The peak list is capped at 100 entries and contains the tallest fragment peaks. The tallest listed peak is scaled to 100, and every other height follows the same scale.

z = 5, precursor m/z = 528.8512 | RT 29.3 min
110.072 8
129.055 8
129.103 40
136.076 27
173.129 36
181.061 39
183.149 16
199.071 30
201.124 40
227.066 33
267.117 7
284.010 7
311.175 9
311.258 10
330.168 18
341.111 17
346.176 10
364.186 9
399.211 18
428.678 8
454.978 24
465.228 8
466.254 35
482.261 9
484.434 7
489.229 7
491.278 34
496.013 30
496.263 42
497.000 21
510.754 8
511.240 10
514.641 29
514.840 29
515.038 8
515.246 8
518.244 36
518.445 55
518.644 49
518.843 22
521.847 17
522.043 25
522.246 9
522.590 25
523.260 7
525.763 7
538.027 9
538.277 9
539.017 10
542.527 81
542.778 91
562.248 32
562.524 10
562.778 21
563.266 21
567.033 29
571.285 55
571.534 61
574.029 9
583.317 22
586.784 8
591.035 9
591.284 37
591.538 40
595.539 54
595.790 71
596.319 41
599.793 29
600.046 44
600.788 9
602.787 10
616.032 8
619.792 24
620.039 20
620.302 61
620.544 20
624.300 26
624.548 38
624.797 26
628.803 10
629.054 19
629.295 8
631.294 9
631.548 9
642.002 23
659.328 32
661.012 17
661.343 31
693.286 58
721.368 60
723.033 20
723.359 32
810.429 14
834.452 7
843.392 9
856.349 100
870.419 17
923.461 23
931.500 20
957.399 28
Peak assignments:
y6: 721.37
y16^3: 596.32
y1-18: 129.10
y8^2: 466.25
y4: 491.28
b2-18: 227.07
y12-17^2: 659.33
y13-17^2: 723.36
y18^3 13C: 661.34
y17^3: 642.00
y8: 931.50
y20^3: 723.03
y18^3: 661.01
b3-18: 341.11
y8^3: 311.18
Imm-H: 110.07
y7: 834.45
Best hit: EDNDGEGHARPQSGMKPLTEGMRK, 0.90
Formula: C106H174N36O39S2
Share of listed intensity explained: 18%
Cleavages seen: 8 of 23
Precursor neutral mass: 2639.220 Da
Residues the ladder does not order: E1-D4, G5-E6, A9-K16, T19-E20, G21-K24

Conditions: Species: Homo sapiens. Digestion was done with trypsin. Fragmentation used: HCD.